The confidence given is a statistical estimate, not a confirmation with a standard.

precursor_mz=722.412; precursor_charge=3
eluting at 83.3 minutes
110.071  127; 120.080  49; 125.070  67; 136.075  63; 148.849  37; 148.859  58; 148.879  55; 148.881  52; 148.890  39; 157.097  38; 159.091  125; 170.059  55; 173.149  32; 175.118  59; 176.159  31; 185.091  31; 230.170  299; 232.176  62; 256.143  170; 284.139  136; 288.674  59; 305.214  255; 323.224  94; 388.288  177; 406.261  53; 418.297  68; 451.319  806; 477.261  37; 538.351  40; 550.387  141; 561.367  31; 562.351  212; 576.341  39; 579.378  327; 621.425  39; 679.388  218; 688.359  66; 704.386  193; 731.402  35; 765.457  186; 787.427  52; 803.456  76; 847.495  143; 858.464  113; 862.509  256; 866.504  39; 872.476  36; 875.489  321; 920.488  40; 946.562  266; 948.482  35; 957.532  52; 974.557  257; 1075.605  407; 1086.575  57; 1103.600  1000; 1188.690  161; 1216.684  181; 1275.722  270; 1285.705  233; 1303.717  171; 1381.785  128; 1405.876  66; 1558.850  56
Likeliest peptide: (tmtpro)-RDEVAVELSPWQK(tmtpro) - 99%
Modifications: a TMTpro tag on the N-terminus and a TMTpro tag on K13
Calculated monoisotopic mass: 2164.2137 Da
Share of listed intensity explained: 71%
Bond coverage: 9 of 12
Species: Mus musculus
Peak assignments: 451.319 y1, 579.378 y2, 765.457 y3, 862.509 y4, 576.341 b2, 288.674 b2++, 875.489 b5, 974.557 b6, 1103.600 b7, 1216.684 b8, 1303.717 b9, 561.367 y2-H2O, 562.351 y2-NH3, 688.359 b3-NH3, 787.427 b4-NH3, 858.464 b5-NH3, 957.532 b6-NH3, 1086.575 b7-NH3, 1285.705 b9-H2O, 847.495 a5, 946.562 a6, 1075.605 a7, 1188.690 a8, 1275.722 a9, 157.097 int. SP-CO, 185.091 int. SP, 256.143 int. PW-CO, 284.139 int. PW, 159.091 W immonium, 305.214 whole tag

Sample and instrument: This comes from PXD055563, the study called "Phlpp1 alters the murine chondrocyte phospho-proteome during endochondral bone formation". This sample is of Mus musculus origin. Recorded for this sample: material: chondrocytes; extract: total protein (unenriched); fraction: 03. The protein sample was treated with trypsin for digestion. Measured on Orbitrap Fusion Lumos.